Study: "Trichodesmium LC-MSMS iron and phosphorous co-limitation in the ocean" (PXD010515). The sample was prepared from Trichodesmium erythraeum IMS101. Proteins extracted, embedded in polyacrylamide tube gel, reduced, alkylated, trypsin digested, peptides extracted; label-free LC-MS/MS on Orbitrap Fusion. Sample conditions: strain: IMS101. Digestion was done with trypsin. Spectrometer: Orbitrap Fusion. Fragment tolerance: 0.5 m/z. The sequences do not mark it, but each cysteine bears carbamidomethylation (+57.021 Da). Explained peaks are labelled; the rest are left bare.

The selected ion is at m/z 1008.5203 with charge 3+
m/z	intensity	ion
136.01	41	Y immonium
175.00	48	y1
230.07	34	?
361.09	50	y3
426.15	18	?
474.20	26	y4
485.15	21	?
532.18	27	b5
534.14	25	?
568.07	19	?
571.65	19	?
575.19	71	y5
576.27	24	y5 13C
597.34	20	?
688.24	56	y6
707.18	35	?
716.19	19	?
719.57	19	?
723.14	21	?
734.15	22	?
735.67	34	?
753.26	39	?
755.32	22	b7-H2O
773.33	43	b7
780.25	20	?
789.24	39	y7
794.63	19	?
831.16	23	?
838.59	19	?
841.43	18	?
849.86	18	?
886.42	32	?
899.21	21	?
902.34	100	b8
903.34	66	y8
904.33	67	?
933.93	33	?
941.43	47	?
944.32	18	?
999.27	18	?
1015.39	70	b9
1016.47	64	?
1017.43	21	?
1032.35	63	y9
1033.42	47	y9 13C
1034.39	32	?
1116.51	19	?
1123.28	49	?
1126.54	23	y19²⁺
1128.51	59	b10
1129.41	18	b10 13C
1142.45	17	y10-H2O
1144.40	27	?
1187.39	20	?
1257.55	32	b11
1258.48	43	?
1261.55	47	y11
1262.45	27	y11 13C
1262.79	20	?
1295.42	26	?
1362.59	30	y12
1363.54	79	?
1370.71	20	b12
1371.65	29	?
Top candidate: LSDSEKLEIIELYQTTQENTITLADR, confident, 99%
PTMs: none
Mass error: +1.5 ppm
Intensity explained: 49%
Backbone bonds with an ion: 17 of 25
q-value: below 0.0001
Observed mass: 3022.539 Da
Residues whose order the peaks leave open: L1-E5, K6-L7, Y13-Q14, T16-Q17, A24-D25